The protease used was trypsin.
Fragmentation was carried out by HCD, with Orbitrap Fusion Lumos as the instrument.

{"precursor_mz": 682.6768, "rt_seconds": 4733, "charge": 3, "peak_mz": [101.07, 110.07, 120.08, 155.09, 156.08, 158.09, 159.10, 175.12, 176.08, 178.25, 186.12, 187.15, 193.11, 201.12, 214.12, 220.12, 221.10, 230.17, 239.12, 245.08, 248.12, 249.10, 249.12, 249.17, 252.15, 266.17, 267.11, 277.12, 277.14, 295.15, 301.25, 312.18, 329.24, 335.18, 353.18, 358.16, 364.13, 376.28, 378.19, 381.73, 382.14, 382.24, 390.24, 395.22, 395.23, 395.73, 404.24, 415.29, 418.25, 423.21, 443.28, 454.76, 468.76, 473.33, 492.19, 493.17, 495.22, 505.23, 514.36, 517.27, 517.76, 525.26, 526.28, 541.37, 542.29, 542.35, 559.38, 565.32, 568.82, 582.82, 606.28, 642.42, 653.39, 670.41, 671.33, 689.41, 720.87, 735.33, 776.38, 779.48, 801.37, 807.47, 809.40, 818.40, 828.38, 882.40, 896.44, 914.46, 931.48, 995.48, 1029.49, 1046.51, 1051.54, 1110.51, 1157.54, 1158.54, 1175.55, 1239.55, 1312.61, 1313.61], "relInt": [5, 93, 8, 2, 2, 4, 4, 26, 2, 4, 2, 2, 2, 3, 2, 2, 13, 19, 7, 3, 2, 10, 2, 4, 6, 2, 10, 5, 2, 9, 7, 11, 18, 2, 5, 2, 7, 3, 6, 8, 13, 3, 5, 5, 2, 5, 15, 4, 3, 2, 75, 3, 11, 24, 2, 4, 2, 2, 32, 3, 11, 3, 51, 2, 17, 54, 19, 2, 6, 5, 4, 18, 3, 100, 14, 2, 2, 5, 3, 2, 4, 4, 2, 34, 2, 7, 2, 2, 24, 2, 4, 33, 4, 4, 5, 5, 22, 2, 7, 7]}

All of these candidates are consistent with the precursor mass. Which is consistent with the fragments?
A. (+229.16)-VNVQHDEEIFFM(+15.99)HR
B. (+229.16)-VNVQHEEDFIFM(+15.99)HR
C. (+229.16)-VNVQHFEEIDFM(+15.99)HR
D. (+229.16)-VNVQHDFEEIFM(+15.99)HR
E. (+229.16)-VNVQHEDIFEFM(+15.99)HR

The answer is E.

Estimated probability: 99%
Peak identities: 670.41 (b4), 110.07 (H immonium), 443.28 (b2), 542.35 (b3), 526.28 (b7^2), 818.40 (y6-64), 1046.51 (y8-64), 514.36 (a3), 175.12 (y1), 931.48 (y7-64), 1175.55 (y9-64), 230.17 (intact tag), 329.24 (b1), 642.42 (a4), 542.29 (y4-64), 404.24 (b5^2), 671.33 (y5-64), 382.14 (internal HED), 517.76 (b7-17^2), 468.76 (b6^2), 312.18 (y2), 249.10 (internal HE-18), 267.11 (internal HE), 295.15 (y2-17), 120.08 (F immonium), 301.25 (a1), 882.40 (y6), 364.13 (internal HED-18), 1313.61 (y10-64 13C), 1312.61 (y10-64), 239.12 (internal HE-28), 395.22 (y3-64), 277.12 (internal FE), 582.82 (b8^2), 101.07 (Q immonium), 395.73 (b5-17^2), 735.33 (y5), 415.29 (a2), 606.28 (y4), 1110.51 (y8), 1051.54 (b7), 807.47 (b5), 158.09 (y1-17), 245.08 (internal ED), 517.27 (b7-18^2), 653.39 (b4-17), 995.48 (y7), 249.12 (internal FE-28), 720.87 (b10^2), 1239.55 (y9), 505.23 (internal EDIF), 186.12 (internal NV-28), 779.48 (a5), 495.22 (internal HEDI), 395.23 (b5-18^2), 358.16 (internal EDI), 214.12 (internal NV)